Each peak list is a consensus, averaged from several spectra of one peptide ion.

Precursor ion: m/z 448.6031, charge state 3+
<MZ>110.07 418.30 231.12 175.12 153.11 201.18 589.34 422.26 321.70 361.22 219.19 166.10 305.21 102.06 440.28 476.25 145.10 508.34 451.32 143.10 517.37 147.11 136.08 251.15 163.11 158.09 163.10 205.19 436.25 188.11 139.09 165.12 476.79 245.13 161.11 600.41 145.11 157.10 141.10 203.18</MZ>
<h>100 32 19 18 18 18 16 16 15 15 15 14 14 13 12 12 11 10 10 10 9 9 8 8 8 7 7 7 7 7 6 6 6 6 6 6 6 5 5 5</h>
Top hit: [iTRAQ8plex]-LVTHLDVSR (confidence 0.99)
Calculated monoisotopic mass: 1342.7876 Da
Explained intensity: 47%
Protein's organism: Escherichia coli
Order taken from the database: T3-H4, V7-S8
Assigned peaks: 110.07 imm(H), 418.30 b1, 175.12 y1, 589.34 y5, 361.22 y3, 305.21 whole tag, 476.25 y4, 517.37 b2, 251.15 int. HL, 158.09 y1-17, 245.13 y2-17, 600.41 b3-18

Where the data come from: Sample species: Escherichia coli. The method of fragmentation was HCD.